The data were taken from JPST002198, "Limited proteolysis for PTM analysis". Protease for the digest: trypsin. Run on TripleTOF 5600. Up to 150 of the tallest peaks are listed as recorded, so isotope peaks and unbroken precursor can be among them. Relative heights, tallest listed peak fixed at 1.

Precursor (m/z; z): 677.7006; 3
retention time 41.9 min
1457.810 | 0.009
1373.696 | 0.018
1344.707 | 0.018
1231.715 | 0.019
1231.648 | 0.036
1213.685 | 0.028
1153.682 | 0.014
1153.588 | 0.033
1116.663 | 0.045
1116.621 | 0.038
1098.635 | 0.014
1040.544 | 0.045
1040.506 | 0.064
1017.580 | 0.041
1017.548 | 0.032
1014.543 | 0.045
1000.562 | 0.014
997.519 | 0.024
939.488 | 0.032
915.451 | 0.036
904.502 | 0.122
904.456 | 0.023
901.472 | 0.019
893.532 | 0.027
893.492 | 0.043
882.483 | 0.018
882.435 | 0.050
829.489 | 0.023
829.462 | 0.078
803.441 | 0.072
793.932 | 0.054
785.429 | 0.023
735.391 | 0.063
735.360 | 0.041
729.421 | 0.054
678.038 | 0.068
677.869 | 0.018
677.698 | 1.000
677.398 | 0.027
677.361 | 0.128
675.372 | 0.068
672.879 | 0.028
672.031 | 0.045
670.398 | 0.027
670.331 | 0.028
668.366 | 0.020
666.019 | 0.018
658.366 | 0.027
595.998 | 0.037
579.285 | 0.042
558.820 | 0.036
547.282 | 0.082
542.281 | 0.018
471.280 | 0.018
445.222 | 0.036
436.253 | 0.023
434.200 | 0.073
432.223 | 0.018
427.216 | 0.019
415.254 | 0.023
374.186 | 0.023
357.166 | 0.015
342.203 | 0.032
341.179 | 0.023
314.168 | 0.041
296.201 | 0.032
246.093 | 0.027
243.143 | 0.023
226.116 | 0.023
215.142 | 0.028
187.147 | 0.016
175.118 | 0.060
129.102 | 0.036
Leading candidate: MNKAELIDVLTQKLGSDR
Confidence: 99%
Close rivals: nothing close
Modified residues: none
Formula: C86H151N25O29S
Precursor mass error: -1.5 ppm
Explained intensity: 65%
Bonds covered: 14 of 17
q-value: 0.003
Source protein: DNA-binding protein HupB (hupB, P9WMK7)
Protein positions: 3-20
Measured neutral mass: 2030.080 Da
Fragment ions: 175.118 = y1; 434.200 = y4; 547.282 = y5; 675.372 = y6; 803.441 = y7; 904.502 = y8; 1017.580 = y9; 1116.621 = y10; 558.820 = y10++; 1231.648 = y11; 672.879 = y12++; 1457.810 = y13; 729.421 = y13++; 793.932 = y14++; 829.462 = y15++; 893.492 = y16++; 246.093 = b2; 374.186 = b3; 445.222 = b4; 915.451 = b8; 1014.543 = b9; 785.429 = y7-H2O; 1000.562 = y9-NH3; 1098.635 = y10-H2O; 357.166 = b3-NH3; 427.216 = b4-H2O; 670.331 = b6-NH3; 997.519 = b9-NH3; 672.031 = parent-NH3+++; 677.698 = parent+++; 243.143 = int(NK); 342.203 = int(LID); 678.038 = parent+++ 13C